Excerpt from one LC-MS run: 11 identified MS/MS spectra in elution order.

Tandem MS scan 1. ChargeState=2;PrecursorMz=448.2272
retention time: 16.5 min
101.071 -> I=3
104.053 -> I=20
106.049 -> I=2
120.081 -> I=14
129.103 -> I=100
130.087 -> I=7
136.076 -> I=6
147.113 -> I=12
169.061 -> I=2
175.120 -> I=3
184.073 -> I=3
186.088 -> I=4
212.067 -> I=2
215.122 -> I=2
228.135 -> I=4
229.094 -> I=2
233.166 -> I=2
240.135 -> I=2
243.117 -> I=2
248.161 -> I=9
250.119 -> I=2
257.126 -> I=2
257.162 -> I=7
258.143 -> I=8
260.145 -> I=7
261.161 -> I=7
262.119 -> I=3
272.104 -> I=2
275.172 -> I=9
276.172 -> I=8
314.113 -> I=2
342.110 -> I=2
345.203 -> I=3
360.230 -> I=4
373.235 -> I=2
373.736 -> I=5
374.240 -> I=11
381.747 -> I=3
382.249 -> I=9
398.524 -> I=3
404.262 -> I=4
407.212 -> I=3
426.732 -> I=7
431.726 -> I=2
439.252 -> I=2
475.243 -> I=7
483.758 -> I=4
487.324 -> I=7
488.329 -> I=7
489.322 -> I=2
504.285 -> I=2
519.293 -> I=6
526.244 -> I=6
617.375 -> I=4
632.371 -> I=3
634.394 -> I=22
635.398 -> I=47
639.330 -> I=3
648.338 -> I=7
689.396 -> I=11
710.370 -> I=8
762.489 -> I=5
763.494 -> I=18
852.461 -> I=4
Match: GQALGYMR 0.90
Peak annotations:
Q immonium 101.071
M immonium 104.053
Y immonium 136.076
b(2)-NH3 169.061
y(1) 175.120
b(2) 186.088
b(3) 257.126
y(4) 526.244
y(5) 639.330
y(6) 710.370
Probable co-eluting peptide: MKFLVQK [z=2] - y(1) 147.113, b(2) 260.145, y(2) 275.172, y(3) 374.240, b(3) 407.212, y(4) 487.324, y(5) 634.394, y(6) 762.489

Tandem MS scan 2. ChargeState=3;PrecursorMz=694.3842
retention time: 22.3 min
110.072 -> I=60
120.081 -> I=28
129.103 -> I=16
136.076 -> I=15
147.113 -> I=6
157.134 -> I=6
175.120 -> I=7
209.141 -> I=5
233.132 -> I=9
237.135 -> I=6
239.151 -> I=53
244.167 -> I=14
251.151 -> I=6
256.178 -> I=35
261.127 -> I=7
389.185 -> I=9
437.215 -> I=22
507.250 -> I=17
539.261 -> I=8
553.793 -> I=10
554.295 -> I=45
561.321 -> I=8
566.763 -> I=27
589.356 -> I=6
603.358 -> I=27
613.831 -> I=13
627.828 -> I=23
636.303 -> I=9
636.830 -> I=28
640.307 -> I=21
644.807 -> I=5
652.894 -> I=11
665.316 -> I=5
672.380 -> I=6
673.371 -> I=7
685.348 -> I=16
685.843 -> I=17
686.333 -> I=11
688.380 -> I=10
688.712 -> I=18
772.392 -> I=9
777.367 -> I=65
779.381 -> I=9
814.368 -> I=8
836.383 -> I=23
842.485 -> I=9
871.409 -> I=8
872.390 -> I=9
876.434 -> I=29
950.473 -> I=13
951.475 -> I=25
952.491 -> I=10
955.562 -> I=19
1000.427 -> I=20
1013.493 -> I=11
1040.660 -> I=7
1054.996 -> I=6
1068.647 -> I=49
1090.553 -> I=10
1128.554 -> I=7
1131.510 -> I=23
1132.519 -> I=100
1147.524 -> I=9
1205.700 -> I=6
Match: AITDRTALLLHVHTSNYR 0.90
Peak annotations:
H immonium 110.072
Y immonium 136.076
a(2) 157.134
y(1) 175.120
y(4)-H2O++ 261.127
y(6)++ 389.185
y(8)++ 507.250
y(4) 539.261
b(11)++ 603.358
y(5) 640.307
b(12)++ 652.894
precursor-H2O+++ 688.380
precursor-NH3+++ 688.712
y(6) 777.367
b(8) 842.485
y(7) 876.434
b(9) 955.562
y(8) 1013.493
b(10) 1068.647
b(11) 1205.700

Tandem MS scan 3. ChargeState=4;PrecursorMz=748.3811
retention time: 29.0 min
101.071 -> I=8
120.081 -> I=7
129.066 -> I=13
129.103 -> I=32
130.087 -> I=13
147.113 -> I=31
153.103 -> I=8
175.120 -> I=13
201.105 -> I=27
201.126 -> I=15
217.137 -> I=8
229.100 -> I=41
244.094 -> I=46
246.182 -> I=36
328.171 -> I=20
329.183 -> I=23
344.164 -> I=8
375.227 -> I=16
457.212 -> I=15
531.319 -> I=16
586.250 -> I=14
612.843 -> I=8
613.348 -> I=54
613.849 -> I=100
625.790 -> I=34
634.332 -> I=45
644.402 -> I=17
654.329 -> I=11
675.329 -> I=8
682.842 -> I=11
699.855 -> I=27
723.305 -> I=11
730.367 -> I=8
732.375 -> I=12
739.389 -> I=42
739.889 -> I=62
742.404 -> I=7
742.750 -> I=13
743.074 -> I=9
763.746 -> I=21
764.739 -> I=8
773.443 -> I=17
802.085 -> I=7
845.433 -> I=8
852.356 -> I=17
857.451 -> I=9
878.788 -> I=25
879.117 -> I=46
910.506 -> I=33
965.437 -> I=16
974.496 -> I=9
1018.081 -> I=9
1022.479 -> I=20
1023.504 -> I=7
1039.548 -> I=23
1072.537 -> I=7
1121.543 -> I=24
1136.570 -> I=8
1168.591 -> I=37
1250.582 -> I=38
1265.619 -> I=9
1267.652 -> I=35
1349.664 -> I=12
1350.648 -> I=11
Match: AGDITEDPATKDLTVVVEDQETQKLM(ox)K 0.90
Peak annotations:
a(2) 101.071
b(2) 129.066
y(1)-H2O 129.103
y(1)-NH3 130.087
y(1) 147.113
b(3) 244.094
y(11)++ 682.842
y(12)++ 732.375
y(20)+++ 763.746
y(21)+++ 802.085
y(23)+++ 878.788
y(23)+++ isotope 879.117
y(9) 1136.570
y(10) 1265.619

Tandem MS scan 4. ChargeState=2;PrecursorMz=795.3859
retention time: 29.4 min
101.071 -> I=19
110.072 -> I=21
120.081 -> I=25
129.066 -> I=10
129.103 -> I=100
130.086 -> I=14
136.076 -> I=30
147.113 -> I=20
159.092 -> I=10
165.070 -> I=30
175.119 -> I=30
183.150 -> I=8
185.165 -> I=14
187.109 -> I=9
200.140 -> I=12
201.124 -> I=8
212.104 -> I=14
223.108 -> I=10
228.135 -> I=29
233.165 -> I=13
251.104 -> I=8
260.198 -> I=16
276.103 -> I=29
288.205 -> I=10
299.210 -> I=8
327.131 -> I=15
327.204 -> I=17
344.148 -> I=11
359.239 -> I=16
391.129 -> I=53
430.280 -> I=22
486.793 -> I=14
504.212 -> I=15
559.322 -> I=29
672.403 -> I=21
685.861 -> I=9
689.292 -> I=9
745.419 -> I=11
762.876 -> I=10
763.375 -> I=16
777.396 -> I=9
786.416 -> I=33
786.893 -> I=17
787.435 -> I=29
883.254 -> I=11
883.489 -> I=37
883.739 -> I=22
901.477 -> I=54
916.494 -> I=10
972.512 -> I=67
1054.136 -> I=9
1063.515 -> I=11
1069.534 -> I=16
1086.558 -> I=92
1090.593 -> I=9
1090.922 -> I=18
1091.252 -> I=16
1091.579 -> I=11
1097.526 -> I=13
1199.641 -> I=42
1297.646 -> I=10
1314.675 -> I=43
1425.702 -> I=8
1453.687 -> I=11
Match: M(ox)QDLNANDIEAAIR 0.99
Peak annotations:
Q immonium 101.071
y(1) 175.119
int(LN-CO) 200.140
b(2)-CH4SO 212.104
int(LN) 228.135
b(2) 276.103
y(2) 288.205
b(3)-CH4SO 327.131
y(3) 359.239
b(3) 391.129
y(4) 430.280
b(4) 504.212
y(5) 559.322
y(6) 672.403
b(6) 689.292
y(7) 787.435
y(8) 901.477
y(9) 972.512
y(10)-NH3 1069.534
y(10) 1086.558
y(11) 1199.641
y(12)-NH3 1297.646
y(12) 1314.675
y(13)-NH3 1425.702

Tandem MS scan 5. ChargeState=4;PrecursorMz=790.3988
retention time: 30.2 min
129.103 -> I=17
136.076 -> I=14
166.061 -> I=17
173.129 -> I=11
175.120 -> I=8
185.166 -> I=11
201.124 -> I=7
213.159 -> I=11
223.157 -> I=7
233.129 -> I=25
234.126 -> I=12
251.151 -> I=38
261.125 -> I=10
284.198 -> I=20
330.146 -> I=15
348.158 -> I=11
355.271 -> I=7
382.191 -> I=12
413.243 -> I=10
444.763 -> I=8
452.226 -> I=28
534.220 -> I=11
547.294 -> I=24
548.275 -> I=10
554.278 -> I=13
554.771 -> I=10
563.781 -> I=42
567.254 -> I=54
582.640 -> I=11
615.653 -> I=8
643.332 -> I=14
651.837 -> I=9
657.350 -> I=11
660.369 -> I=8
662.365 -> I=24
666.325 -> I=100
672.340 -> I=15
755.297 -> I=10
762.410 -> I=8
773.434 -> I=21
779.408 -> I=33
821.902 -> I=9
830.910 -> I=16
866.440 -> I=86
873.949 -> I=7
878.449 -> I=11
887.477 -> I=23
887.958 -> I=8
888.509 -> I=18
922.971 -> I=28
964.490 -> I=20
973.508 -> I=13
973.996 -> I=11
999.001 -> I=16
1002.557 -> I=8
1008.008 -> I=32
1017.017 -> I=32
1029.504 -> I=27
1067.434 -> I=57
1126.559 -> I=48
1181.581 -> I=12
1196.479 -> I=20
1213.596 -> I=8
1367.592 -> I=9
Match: IHMEEDAGKLIHQGTIATSPYSLVDYNR 0.99
Peak annotations:
Y immonium 136.076
int(SL-CO) 173.129
y(1) 175.120
int(LV-CO) 185.166
int(SL) 201.124
int(LV) 213.159
a(2) 223.157
int(PY-CO) 233.129
b(2) 251.151
int(PY) 261.125
int(SPY-H2O) 330.146
int(SPY) 348.158
int(KLI) 355.271
b(3) 382.191
y(3) 452.226
b(15)+++ 554.278
y(9)-H2O++ 554.771
y(9)++ 563.781
y(4) 567.254
b(17)+++ 615.653
y(5) 666.325
b(6) 755.297
y(6) 779.408
b(15)-H2O++ 821.902
b(15)++ 830.910
y(7) 866.440
b(16)-H2O++ 878.449
b(17)++ 922.971
b(18)-H2O++ 964.490
b(18)++ 973.508
b(19)-H2O++ 1008.008
b(19)++ 1017.017
y(8) 1029.504
y(9) 1126.559
b(22)-H2O++ 1181.581
y(10) 1213.596

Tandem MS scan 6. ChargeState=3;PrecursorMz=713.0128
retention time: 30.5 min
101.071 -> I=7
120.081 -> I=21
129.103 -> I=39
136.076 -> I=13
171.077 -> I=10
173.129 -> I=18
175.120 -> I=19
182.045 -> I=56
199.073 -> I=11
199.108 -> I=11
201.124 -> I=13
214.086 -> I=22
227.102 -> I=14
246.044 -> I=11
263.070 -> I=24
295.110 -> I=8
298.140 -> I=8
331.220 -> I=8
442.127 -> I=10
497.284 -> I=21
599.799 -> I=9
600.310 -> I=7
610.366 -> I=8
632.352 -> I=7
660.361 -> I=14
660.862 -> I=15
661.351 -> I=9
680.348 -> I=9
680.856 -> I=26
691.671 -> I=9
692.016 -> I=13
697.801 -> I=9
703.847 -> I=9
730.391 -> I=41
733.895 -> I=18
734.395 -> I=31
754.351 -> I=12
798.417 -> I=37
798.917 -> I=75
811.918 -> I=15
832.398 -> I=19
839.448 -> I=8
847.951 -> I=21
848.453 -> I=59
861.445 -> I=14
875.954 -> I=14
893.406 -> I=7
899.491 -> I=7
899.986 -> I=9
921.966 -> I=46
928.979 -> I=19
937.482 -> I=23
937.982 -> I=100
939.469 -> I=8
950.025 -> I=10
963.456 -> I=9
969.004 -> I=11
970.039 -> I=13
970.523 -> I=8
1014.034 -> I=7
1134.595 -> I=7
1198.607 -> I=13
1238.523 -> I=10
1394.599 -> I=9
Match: FM(ox)GYYPFVEGQVVTGDRR 0.90
Peak annotations:
Q immonium 101.071
F immonium 120.081
Y immonium 136.076
y(1) 175.120
b(2) 295.110
y(2) 331.220
y(13)++ 730.391
y(14)++ 811.918
y(16)++ 921.966
y(9)-NH3 970.523
y(11)-NH3 1198.607

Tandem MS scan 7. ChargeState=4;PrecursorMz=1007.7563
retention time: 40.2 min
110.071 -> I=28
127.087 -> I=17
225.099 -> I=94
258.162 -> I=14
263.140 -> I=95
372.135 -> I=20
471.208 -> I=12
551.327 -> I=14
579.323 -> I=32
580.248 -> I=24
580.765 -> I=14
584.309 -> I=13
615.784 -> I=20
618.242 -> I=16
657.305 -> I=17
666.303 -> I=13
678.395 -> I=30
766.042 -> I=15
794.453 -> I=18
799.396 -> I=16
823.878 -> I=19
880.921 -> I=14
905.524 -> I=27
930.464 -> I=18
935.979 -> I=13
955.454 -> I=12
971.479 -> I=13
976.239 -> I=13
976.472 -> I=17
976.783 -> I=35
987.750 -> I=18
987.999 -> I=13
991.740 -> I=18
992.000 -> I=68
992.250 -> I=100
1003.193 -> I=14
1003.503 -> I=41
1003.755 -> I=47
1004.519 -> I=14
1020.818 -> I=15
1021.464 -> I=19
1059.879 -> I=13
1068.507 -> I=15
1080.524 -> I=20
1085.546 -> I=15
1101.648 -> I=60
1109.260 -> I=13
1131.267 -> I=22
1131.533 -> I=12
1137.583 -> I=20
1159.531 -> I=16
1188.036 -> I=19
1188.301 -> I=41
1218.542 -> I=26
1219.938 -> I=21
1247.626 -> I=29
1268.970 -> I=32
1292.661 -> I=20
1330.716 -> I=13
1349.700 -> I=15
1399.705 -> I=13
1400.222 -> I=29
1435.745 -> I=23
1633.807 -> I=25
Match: SHM(ox)VM(ox)PHGIHATISDLVTQAHVGMDNDPVNLVFSAVR 0.90
Peak annotations:
H immonium 110.071
b(2) 225.099
b(3) 372.135
b(4) 471.208
y(10)++ 551.327
y(5) 579.323
b(11)++ 615.784
b(5) 618.242
b(12)-H2O++ 657.305
b(12)++ 666.303
y(6) 678.395
b(21)+++ 766.042
b(15)++ 823.878
y(8) 905.524
b(18)-H2O++ 971.479
precursor-NH3++++ 1003.503
precursor-NH3++++ isotope 1003.755
y(20)++ 1085.546
y(10) 1101.648
y(32)+++ 1137.583
b(10) 1159.531
y(24)++ 1292.661
y(12) 1330.716
y(26)++ 1399.705
y(15) 1633.807

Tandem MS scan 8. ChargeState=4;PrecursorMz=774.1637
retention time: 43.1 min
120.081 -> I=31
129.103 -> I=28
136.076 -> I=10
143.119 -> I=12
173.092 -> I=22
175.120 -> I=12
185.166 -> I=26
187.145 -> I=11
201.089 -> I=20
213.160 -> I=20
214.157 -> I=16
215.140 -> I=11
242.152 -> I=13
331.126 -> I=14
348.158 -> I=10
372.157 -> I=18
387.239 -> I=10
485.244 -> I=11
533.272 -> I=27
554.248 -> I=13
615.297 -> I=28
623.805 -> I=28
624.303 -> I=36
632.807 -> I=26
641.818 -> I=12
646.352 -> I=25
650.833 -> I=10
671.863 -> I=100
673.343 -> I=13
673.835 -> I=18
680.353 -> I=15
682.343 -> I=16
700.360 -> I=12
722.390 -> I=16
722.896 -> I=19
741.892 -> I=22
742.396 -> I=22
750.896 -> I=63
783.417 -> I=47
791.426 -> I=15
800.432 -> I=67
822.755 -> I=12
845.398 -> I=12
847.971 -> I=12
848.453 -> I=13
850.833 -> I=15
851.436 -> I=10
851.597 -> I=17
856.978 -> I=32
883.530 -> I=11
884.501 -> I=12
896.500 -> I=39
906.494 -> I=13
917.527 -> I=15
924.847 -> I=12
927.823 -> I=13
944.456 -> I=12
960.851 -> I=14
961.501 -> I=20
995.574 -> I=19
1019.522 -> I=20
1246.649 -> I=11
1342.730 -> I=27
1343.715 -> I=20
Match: QIM(ox)LMKDFGTTVLVGTPSYVLHLGETAR 0.85
Peak annotations:
F immonium 120.081
Y immonium 136.076
int(TA) 173.092
y(1) 175.120
int(VL-CO) 185.166
int(VL) 213.160
a(2) 214.157
b(2) 242.152
int(PSY) 348.158
b(3)-NH3 372.157
b(4)-NH3 485.244
y(5) 533.272
b(5)-H2O 615.297
b(11)-H2O++ 632.807
b(11)++ 641.818
y(6) 646.352
y(12)++ 671.863
b(12)-H2O++ 682.343
y(13)++ 722.390
y(13)++ isotope 722.896
y(14)-H2O++ 741.892
y(14)-NH3++ 742.396
y(14)++ 750.896
y(7) 783.417
y(15)-H2O++ 791.426
y(15)++ 800.432
y(16)-H2O++ 847.971
y(16)-NH3++ 848.453
y(16)++ 856.978
y(8) 896.500
y(9) 995.574
y(12) 1342.730

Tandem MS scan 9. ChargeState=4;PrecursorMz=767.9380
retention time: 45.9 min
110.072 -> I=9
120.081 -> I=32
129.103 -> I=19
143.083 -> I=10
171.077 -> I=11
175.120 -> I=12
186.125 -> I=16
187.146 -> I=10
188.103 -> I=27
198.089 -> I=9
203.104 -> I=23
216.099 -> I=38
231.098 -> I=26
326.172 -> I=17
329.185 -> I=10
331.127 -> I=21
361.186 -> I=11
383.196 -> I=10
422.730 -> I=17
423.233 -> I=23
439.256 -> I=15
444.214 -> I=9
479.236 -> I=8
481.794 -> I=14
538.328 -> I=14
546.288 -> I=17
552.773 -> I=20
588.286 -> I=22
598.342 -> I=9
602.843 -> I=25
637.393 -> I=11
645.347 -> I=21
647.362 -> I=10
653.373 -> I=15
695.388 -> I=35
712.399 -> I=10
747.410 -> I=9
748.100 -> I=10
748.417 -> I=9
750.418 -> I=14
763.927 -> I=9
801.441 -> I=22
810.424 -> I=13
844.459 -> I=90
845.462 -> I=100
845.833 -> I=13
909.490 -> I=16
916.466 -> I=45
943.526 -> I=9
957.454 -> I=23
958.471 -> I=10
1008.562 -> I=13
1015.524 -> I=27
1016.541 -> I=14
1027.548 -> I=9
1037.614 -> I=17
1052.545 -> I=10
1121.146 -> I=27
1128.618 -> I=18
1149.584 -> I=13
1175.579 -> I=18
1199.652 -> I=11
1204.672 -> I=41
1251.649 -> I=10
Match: NTLDLTAVPVVKYLSHLPVVVDPSHGIGK 0.90
Peak annotations:
H immonium 110.072
y(1)-H2O 129.103
y(2)-H2O 186.125
a(2) 188.103
b(2)-H2O 198.089
b(2) 216.099
b(3) 329.185
b(4) 444.214
y(6) 598.342
y(12)++ 602.843
y(7) 695.388
y(8) 810.424
y(9) 909.490
y(10) 1008.562
y(21)++ 1121.146
y(12) 1204.672

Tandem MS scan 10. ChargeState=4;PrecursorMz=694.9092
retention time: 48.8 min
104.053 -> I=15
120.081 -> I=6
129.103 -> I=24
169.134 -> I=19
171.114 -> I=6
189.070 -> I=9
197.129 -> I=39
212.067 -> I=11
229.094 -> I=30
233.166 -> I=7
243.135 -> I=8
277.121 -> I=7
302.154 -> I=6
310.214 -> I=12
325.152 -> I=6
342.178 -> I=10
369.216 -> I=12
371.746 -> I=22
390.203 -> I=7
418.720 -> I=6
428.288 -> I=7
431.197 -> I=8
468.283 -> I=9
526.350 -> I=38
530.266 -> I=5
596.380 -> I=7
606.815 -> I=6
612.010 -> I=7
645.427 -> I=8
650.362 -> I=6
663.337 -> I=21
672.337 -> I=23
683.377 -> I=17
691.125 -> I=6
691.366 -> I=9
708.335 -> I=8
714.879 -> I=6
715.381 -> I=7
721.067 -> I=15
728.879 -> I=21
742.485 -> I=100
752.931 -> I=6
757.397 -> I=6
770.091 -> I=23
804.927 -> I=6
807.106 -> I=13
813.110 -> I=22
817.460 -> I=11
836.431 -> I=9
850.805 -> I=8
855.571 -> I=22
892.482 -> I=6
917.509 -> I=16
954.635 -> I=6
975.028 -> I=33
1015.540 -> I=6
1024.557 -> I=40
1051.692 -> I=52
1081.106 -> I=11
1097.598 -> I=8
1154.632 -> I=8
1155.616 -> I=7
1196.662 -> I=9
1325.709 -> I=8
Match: MGIEVDVDRLSQLLGVPVIPTVAVKK 0.90
Peak annotations:
M immonium 104.053
y(1)-H2O 129.103
b(2) 189.070
b(3) 302.154
int(PVI) 310.214
int(PTVA) 369.216
y(7)++ 371.746
y(8)++ 428.288
b(4) 431.197
int(PTVAV) 468.283
y(10)++ 526.350
b(5) 530.266
int(PTVAVK) 596.380
y(6) 645.427
b(12)-H2O++ 663.337
b(12)++ 672.337
b(13)++ 728.879
y(7) 742.485
b(15)-H2O++ 804.927
y(8) 855.571
y(9) 954.635
y(10) 1051.692

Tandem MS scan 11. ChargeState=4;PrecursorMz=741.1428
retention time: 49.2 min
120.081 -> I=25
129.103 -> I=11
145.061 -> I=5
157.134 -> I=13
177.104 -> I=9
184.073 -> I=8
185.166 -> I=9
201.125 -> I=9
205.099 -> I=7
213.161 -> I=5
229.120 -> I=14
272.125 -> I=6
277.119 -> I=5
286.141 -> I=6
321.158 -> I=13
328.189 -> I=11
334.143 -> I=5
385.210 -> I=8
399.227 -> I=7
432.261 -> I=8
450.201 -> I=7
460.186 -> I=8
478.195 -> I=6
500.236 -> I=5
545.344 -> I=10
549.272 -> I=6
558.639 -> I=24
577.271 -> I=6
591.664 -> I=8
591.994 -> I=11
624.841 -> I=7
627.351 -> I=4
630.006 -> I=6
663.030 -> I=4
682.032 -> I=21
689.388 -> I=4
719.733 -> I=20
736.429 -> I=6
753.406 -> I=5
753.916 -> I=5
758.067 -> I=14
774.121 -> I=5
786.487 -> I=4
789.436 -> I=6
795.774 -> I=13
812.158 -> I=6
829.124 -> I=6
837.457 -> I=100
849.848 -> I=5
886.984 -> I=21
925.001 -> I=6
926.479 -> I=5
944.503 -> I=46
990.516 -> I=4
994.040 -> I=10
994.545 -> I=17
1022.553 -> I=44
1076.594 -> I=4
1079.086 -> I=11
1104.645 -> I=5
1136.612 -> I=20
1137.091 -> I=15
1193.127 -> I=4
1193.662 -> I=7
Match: GSGFEVIDLGVDVPAEKFVEALRETGAR 0.90
Peak annotations:
F immonium 120.081
b(2) 145.061
int(GF-CO) 177.104
b(3)-H2O 184.073
int(VI-CO) 185.166
int(EV-CO) 201.125
int(GF) 205.099
int(VI) 213.161
int(EV) 229.120
int(GVD) 272.125
int(FE) 277.119
int(DLG) 286.141
int(VID) 328.189
int(GFE) 334.143
int(DLGV) 385.210
int(IDLG) 399.227
a(5) 450.201
b(5)-H2O 460.186
b(5) 478.195
a(6) 549.272
y(15)+++ 558.639
b(6) 577.271
y(16)+++ 591.664
y(16)+++ isotope 591.994
y(11)++ 624.841
y(17)+++ 630.006
y(18)+++ 663.030
y(19)+++ 682.032
y(20)+++ 719.733
y(13)++ 753.406
y(21)+++ 758.067
y(22)+++ 795.774
y(15)++ 837.457
y(16)++ 886.984
y(17)++ 944.503
y(18)++ 994.040
y(18)++ isotope 994.545
y(19)++ 1022.553
y(20)++ 1079.086
y(21)++ 1136.612
b(22)++ 1137.091
y(22)++ 1193.127

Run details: Organism of origin: Desulfofundulus sp. TPOSR. Conditions of this sample: strain: TPOSR (DSM 110707); genome: GCF_011393055.1; material: cells; treatment: lactate (20 mM) as electron donor; time: mid-exponential phase. Digestion: trypsin. Instrument: Orbitrap Exploris 480, HCD.